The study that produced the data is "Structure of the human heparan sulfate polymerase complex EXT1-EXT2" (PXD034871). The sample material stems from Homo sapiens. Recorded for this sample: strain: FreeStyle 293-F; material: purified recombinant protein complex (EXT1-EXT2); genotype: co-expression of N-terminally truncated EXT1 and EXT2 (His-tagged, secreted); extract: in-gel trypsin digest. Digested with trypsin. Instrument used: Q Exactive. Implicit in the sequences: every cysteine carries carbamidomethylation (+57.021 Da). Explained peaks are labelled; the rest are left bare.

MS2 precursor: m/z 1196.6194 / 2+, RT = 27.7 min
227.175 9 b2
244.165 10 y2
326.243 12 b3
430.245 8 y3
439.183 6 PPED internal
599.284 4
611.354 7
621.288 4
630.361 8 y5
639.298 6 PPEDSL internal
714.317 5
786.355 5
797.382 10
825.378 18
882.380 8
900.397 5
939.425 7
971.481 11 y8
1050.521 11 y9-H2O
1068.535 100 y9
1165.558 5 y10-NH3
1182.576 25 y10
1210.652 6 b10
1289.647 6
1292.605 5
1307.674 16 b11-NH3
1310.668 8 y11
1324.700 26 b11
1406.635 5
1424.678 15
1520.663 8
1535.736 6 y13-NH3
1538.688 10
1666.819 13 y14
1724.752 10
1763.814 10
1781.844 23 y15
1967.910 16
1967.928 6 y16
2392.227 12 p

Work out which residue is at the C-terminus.
K = lysine.

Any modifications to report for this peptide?
Yes; deamidation on N6.

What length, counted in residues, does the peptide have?
Peptide length = 20 residues.

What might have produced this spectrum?
LLVVWN(+0.98)NQNKNPPEDSLWPK
Posterior probability: 0.95

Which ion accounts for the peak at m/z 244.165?
The ion observed at m/z 244.165 is y2. It represents the last 2 residues (PK), charge 1+.

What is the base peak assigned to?
Ion y9 is the peak at m/z 1068.535: the last 9 residues (PPEDSLWPK), charge 1+.